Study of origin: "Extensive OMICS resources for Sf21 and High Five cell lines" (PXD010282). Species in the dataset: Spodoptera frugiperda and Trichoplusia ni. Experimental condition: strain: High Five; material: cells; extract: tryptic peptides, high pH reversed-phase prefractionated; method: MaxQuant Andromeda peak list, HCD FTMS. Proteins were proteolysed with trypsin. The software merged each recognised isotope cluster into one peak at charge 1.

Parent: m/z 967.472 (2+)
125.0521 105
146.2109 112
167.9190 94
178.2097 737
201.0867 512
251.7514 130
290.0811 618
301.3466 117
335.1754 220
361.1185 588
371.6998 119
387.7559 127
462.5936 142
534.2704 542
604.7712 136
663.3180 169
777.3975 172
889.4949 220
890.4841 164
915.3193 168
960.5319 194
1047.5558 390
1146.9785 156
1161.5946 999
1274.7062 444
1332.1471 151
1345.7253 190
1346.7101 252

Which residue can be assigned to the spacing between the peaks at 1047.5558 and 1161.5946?
Between the peaks lies a gap of 114.0388, matching asparagine (N), for which the residue mass is 114.0429.

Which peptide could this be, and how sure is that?
EAVC(cam)EALNSAILEAQGMK (confidence 99%)

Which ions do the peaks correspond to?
{"201.0867": "b(2)", "290.0811": "int C(cam)E", "335.1754": "y(3)", "361.1185": "int C(cam)EA", "534.2704": "y(5)", "663.3180": "y(6)", "889.4949": "y(8)", "960.5319": "y(9)", "1047.5558": "y(10)", "1161.5946": "y(11)", "1274.7062": "y(12)", "1345.7253": "y(13)"}

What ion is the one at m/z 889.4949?
The annotation at m/z 889.4949 is y(8), which stands for the last 8 residues (ILEAQGMK), charge 1+.

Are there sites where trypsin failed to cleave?
None.

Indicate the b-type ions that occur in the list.
b2.

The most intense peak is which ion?
The identity of the m/z 1161.5946 peak is y(11): the last 11 residues (NSAILEAQGMK), charge 1+.